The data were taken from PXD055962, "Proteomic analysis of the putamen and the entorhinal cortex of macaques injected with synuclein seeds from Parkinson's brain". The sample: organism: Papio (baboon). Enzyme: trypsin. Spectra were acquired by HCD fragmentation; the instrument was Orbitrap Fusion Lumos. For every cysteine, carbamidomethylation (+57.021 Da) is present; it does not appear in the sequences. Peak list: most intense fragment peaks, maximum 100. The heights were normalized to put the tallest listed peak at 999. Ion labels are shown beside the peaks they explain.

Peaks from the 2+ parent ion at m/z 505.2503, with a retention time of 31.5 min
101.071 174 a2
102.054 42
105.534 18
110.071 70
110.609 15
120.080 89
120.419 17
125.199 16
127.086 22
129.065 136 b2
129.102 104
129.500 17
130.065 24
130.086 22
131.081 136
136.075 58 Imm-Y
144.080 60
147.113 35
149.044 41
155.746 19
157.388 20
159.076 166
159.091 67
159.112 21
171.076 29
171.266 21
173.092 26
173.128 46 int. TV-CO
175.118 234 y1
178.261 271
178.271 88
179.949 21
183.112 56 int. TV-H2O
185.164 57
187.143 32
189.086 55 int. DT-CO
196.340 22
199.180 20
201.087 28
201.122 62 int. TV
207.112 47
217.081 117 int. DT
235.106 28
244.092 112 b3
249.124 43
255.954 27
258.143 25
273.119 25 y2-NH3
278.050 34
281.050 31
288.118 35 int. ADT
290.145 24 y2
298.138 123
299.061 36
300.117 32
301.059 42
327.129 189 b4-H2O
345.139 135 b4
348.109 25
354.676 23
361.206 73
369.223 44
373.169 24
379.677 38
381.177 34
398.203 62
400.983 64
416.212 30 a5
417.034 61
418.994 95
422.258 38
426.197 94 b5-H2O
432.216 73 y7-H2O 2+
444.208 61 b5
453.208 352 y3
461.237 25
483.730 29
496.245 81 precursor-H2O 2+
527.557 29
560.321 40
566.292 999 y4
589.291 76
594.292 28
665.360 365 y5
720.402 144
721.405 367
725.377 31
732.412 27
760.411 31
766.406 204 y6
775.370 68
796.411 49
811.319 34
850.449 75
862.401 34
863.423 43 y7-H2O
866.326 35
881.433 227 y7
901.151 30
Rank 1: GADTVIYDR 99%
Modifications: none | Theoretical neutral mass: 1008.4876 Da | Error: -1.6 ppm | Share of listed intensity explained: 51% | Bond coverage: 7 of 8 | Observed mass: 1008.486 Da | Order not fixed by the main ion series: G1-A2